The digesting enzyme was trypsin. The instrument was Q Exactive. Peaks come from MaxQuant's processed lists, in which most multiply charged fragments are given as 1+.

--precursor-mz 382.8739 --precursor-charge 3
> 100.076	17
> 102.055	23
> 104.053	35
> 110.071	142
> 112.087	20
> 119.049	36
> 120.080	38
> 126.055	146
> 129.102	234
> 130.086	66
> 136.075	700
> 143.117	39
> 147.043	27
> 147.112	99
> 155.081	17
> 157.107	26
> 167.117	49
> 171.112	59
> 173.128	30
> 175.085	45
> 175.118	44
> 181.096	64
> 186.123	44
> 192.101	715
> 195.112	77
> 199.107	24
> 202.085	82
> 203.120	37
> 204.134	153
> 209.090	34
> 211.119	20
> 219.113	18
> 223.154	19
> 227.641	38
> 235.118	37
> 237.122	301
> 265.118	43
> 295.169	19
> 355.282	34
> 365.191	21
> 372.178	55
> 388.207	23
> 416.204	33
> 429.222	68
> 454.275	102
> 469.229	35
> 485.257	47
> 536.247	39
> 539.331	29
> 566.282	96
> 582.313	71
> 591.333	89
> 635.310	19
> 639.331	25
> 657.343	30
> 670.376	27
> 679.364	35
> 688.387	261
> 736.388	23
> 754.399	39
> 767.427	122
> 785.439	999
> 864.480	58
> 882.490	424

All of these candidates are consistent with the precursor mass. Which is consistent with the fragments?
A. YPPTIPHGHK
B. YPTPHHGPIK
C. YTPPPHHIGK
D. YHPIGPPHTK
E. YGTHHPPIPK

Candidate C. Matched b and y fragment ions: 2 for A, 3 for B, 9 for C, 1 for D and 1 for E.

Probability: 99%
What each peak is: 110.071 imm. H, 129.102 y1-H2O+, 130.086 y1-NH3+, 136.075 imm. Y, 143.117 internal-IG-CO, 147.112 y1+, 167.117 internal-PP-CO, 171.112 internal-IG, 181.096 internal-TP-H2O, 186.123 y2-H2O+, 195.112 internal-PP, 199.107 internal-TP, 204.134 y2+, 227.641 y4++, 235.118 internal-PH, 237.122 a2+, 265.118 b2+, 372.178 internal-PHH, 388.207 internal-HHI, 429.222 internal-PPPH, 454.275 y4+, 469.229 internal-PPHH, 485.257 internal-PHHI, 566.282 internal-PPPHH, 582.313 internal-PPHHI, 591.333 y5+, 639.331 internal-PPHHIG, 679.364 internal-PPPHHI, 688.387 y6+, 785.439 y7+, 882.490 y8+